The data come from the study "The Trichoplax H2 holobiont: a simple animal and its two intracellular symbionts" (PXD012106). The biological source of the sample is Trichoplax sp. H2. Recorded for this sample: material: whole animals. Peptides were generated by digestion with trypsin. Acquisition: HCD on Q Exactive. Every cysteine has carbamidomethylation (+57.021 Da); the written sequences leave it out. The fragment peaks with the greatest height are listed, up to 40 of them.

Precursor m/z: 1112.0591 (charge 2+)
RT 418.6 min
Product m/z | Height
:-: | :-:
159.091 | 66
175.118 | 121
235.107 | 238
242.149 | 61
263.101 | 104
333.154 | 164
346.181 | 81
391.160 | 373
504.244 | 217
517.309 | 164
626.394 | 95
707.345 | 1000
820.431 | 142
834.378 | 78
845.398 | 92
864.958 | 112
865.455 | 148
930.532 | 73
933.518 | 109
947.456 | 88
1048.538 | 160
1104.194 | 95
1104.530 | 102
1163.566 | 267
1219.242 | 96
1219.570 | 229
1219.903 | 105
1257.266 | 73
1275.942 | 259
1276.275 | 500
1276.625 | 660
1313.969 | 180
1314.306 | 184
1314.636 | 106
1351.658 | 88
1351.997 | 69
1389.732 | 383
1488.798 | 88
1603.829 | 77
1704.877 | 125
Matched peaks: {"immonium W": 159.091, "y1": 175.118, "b3": 333.154, "y3": 346.181, "y6": 707.345, "y7": 820.431, "b7": 834.378, "y8": 933.518, "b8": 947.456, "y9": 1048.538, "y10": 1163.566, "y12": 1389.732, "y13": 1488.798, "y14": 1603.829, "y15": 1704.877}
Top hit: FGQWTDVIIDDLLPTYNGR (secure)
Modified residues: none
Elemental formula: C102H151N25O31
Share of listed intensity explained: 40%
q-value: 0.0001
Stretches of unproven order: F1-Q3, P14-Y16, N17-G18